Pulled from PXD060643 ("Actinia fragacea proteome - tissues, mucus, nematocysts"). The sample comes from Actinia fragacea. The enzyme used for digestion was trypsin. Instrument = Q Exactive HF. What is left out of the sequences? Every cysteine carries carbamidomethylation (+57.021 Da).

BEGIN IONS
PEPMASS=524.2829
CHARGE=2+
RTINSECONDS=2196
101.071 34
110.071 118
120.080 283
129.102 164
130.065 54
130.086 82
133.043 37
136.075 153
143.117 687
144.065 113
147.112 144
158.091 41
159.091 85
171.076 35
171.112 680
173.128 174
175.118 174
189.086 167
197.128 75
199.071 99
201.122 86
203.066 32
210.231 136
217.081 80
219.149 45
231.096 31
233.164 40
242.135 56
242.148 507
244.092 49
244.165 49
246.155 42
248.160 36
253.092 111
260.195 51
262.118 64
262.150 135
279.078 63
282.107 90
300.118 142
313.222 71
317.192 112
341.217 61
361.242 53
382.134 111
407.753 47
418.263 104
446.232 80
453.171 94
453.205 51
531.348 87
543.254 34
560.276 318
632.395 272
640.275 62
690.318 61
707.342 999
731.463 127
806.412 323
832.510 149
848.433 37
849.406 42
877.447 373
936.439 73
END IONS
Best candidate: GLAVFNEAAR
How sure: 0.99
Calculated monoisotopic mass: 1046.5509 Da
Error: +0.3 ppm
Intensity explained: 55%
Residues the ladder does not order: G1-L2
Ions assigned:
immonium F	120.080
a(2)	143.117
y(1)-NH3	158.091
b(2)	171.112
y(1)	175.118
b(3)	242.148
int NE	244.092
y(2)	246.155
int FN	262.118
a(4)	313.222
y(3)	317.192
b(4)	341.217
y(4)	446.232
y(5)-NH3	543.254
y(5)	560.276
y(6)-NH3	690.318
y(6)	707.342
y(7)	806.412
y(8)	877.447